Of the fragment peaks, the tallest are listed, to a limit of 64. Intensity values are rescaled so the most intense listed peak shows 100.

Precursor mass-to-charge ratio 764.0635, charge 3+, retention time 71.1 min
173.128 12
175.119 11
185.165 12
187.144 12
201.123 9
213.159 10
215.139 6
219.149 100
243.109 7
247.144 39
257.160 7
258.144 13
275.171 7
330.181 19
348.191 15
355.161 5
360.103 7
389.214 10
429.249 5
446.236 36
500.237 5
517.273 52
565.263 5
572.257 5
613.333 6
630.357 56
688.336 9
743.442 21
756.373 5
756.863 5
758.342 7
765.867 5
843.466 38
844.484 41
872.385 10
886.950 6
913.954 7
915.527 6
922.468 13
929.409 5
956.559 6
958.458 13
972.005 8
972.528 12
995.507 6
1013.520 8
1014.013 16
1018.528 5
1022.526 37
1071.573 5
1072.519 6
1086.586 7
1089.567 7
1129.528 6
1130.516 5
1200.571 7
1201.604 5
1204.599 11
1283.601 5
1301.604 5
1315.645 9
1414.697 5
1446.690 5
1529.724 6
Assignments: 275.171 -> y2 +QK | 389.214 -> y3 +N | 446.236 -> y4 +G | 517.273 -> y5 +A | 630.357 -> y6 +L | 743.442 -> y7 +I | 844.484 -> y8 +T | 915.527 -> y9 +A | 1086.586 -> y11 +NG | 1201.604 -> y12 +D | 886.950 -> y17 2+ | 922.468 -> y18 2+ +A | 972.005 -> y19 2+ +V | 1022.526 -> y20 2+ +T | 247.144 -> b2 +FV | 348.191 -> b3 +T | 1018.528 -> b9 | 1089.567 -> b10 +A | 1204.599 -> b11 +D | 688.336 -> b13 2+ +NG | 1446.690 -> b14 +A | 257.160 -> y2-H2O | 258.144 -> y2-NH3 | 613.333 -> y6-NH3 | 913.954 -> y18-NH3 2+ | 1013.520 -> y20-H2O 2+ | 1014.013 -> y20-NH3 2+ | 330.181 -> b3-H2O | 429.249 -> b4-H2O | 1301.604 -> b12-NH3 | 1529.724 -> b15-H2O | 765.867 -> b15-NH3 2+ | 219.149 -> a2 | 173.128 -> int(VT-CO) | 187.144 -> int(TI-CO) | 201.123 -> int(VT) | 215.139 -> int(TI) | 243.109 -> int(NQ)
Matches:
#1 FVTVANRETADNGATILAGNQK	very strong, 99%
Formula: C97H160N30O34 | Theoretical neutral mass: 2289.1713 Da | Mass error: -1.2 ppm | Explained intensity: 75% | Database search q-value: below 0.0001 | Source protein: Glycine--tRNA ligase beta subunit (glyS, Q5LTQ5)

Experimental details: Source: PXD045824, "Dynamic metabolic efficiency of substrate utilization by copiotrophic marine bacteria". The study's record names Alteromonas macleodii and Ruegeria pomeroyi DSS-3. Sample details: strain: DSS-3; material: cells; medium: glucose + acetate. Digestion was done with trypsin. Recorded on Orbitrap Fusion.